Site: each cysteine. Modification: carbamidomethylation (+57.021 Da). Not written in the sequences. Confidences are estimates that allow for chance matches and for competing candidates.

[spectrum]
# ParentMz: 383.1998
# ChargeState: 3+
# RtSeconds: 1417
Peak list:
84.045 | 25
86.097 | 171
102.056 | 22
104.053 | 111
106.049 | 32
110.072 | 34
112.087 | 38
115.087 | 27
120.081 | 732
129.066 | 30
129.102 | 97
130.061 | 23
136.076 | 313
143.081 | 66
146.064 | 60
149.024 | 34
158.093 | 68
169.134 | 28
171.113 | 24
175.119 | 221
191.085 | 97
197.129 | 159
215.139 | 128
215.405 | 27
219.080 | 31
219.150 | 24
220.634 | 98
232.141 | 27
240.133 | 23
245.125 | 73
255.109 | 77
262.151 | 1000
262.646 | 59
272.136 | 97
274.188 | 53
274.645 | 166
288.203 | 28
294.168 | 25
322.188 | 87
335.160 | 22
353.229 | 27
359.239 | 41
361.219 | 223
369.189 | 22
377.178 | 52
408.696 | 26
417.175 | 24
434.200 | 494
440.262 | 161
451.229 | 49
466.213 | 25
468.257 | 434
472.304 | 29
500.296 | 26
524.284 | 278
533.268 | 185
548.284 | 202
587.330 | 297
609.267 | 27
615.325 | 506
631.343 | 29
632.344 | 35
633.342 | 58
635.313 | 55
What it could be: {"DRPVFVGDSR": "confident, 99%"}
Modifications: none
Organism: Frankia alni
Order not shown by the fragments: D1-R2
Assigned peaks:
175.12 y1
262.15 y2
377.18 y3
434.20 y4
533.27 y5
272.14 b2
369.19 b3
468.26 b4
615.33 b5
158.09 y1-NH3
245.13 y2-NH3
417.18 y4-NH3
255.11 b2-NH3
451.23 b4-NH3
440.26 a4
587.33 a5
169.13 PV-CO internal
197.13 PV internal
353.23 RPV internal
500.30 RPVF internal
112.09 immonium R-NH3
120.08 immonium F

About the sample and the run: The material is from Frankia alni ACN14a. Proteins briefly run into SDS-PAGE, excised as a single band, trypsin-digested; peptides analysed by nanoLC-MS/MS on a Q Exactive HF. Recorded for this sample: strain: ACN14a. The enzyme used for digestion was trypsin.